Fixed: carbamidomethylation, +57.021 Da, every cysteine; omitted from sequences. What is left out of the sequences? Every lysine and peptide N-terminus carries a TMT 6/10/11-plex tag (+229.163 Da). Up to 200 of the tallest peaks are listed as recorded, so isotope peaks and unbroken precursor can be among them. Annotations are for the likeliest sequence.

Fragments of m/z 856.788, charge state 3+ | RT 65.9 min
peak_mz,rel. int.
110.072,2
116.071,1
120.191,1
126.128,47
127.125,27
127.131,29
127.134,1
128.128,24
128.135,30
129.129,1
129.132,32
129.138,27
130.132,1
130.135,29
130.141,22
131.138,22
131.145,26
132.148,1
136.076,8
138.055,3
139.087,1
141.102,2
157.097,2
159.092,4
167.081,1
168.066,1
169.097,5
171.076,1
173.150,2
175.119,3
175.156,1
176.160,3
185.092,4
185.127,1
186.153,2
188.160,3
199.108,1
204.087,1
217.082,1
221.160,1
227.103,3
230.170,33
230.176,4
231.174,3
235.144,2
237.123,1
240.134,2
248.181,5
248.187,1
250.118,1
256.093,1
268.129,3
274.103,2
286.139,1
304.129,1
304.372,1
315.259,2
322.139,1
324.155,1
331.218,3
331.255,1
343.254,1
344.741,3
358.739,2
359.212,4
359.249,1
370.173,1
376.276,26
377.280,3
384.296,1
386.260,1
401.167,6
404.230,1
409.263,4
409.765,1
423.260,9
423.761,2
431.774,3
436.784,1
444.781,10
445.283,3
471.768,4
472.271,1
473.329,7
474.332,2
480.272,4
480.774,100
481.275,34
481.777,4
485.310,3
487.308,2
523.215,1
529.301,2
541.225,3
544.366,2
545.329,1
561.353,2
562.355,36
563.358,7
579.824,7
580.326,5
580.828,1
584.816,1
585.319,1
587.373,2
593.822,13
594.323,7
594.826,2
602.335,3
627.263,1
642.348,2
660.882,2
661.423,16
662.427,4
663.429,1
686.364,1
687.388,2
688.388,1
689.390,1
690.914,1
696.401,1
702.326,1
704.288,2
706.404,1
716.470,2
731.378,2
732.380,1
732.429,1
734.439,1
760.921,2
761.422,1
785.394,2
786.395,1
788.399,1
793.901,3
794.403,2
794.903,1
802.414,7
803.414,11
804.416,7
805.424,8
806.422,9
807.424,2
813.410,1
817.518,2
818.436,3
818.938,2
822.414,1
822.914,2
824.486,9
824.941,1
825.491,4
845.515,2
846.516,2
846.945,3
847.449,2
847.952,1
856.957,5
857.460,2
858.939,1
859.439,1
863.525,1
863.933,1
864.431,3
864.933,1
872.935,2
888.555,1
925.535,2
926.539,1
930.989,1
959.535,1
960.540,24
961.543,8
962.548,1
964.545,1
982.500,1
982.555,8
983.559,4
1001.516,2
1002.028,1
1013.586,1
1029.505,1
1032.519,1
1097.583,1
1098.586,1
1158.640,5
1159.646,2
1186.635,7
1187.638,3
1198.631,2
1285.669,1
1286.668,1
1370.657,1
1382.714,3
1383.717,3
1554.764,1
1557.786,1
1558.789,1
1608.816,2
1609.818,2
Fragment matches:
y1: 376.276
y2: 562.355
y3: 661.423
y3++: 331.218
y4: 824.486
y5: 925.535
y6: 982.555
y7: 1097.583
y8: 1198.631
y9: 1285.669
y10: 1382.714
y12: 1608.816
b1: 359.212
b2: 716.470
b2++: 358.739
b3: 845.515
b3++: 423.260
b4: 960.540
b4++: 480.774
b5++: 529.301
b6: 1186.635
b6++: 593.822
b7++: 642.348
b10++: 793.901
b11++: 822.414
b12++: 872.935
y1-NH3: 359.249
y2-NH3: 545.329
y4-NH3++: 404.230
y6-H2O: 964.545
b4-H2O++: 471.768
b6-H2O++: 584.816
b10-NH3++: 785.394
b11-H2O++: 813.410
b12-H2O++: 863.933
a3: 817.518
a6: 1158.640
int. PS-CO: 157.097
int. PS-H2O: 167.081
int. PS: 185.092
int. PE-CO: 199.108
int. TD: 217.082
int. PE: 227.103
int. TDG-H2O: 256.093
int. PST-H2O: 268.129
int. TDG: 274.103
int. PST: 286.139
int. GTY-H2O: 304.129
int. GTY: 322.139
int. PEP: 324.155
int. PSTD: 401.167
int. KE: 487.308
int. KED: 602.335
int. PEPSTD: 627.263
Imm-Y: 136.076
Imm-W: 159.092
intact tag: 230.170
reporter: 126.128
reporter: 127.125
reporter: 127.131
reporter: 127.134
reporter: 128.128
reporter: 128.135
reporter: 129.129
reporter: 129.132
reporter: 129.138
reporter: 130.132
reporter: 130.135
reporter: 130.141
reporter: 131.138
reporter: 131.145
reporter M+1: 132.148
intact tag M+1: 231.174
y1 M+1: 377.280
b3++ M+1: 423.761
b4-H2O++ M+1: 472.271
b4++ M+1: 481.275
b4++ M+2: 481.777
y2 M+1: 563.358
b6-H2O++ M+1: 585.319
b6++ M+1: 594.323
b6++ M+2: 594.826
y3 M+1: 662.427
y3 M+2: 663.429
b10++ M+1: 794.403
b10++ M+2: 794.903
b11++ M+1: 822.914
y4 M+1: 825.491
b3 M+1: 846.516
b12-H2O++ M+1: 864.431
b12-H2O++ M+2: 864.933
y5 M+1: 926.539
b4 M+1: 961.543
b4 M+2: 962.548
y6 M+1: 983.559
y7 M+1: 1098.586
a6 M+1: 1159.646
b6 M+1: 1187.638
y9 M+1: 1286.668
y10 M+1: 1383.717
y12 M+1: 1609.818
Best candidate: EKEDPEPSTDGTYVWK, confident
Chemical formula: C107[13C]12H181N22[15N]3O37; Theoretical neutral mass: 2567.3364 Da; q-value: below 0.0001; Stretches of unproven order: none

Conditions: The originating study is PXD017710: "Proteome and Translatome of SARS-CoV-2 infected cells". The material is from Homo sapiens. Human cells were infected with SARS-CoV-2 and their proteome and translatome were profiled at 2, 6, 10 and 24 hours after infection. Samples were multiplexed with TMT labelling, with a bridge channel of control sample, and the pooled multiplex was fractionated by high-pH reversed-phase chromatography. Sample details: run type: fraction series; material: cells; fraction: 4. The digestion used trypsin. How were the spectra acquired? On Q Exactive HF, using HCD.